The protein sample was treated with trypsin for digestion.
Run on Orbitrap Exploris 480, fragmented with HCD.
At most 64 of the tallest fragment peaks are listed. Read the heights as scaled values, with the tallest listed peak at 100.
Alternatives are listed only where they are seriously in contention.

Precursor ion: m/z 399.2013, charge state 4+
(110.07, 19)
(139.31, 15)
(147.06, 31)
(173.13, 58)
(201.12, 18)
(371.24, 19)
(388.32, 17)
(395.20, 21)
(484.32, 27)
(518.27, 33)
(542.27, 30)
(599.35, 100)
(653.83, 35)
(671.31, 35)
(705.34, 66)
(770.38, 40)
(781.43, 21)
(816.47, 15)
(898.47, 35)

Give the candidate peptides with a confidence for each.
LACGDVHKVEFYGR
Assignment confidence: 0.99
Next best: none found

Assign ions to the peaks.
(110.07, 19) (imm H)
(139.31, 15) (?)
(147.06, 31) (?)
(173.13, 58) (?)
(201.12, 18) (?)
(371.24, 19) (?)
(388.32, 17) (?)
(395.20, 21) (y3)
(484.32, 27) (?)
(518.27, 33) (y8++)
(542.27, 30) (y4)
(599.35, 100) (?)
(653.83, 35) (y11++)
(671.31, 35) (y5)
(705.34, 66) (y12++)
(770.38, 40) (y6)
(781.43, 21) (?)
(816.47, 15) (?)
(898.47, 35) (y7)

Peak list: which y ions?
y3, y4, y5, y6, y7, y8, y11 and y12.

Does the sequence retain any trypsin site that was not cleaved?
Yes: after K8 (1 in all).

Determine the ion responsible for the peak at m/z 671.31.
m/z: 671.31 | Ion: y5 | Description: the last 5 residues (EFYGR), charge 1+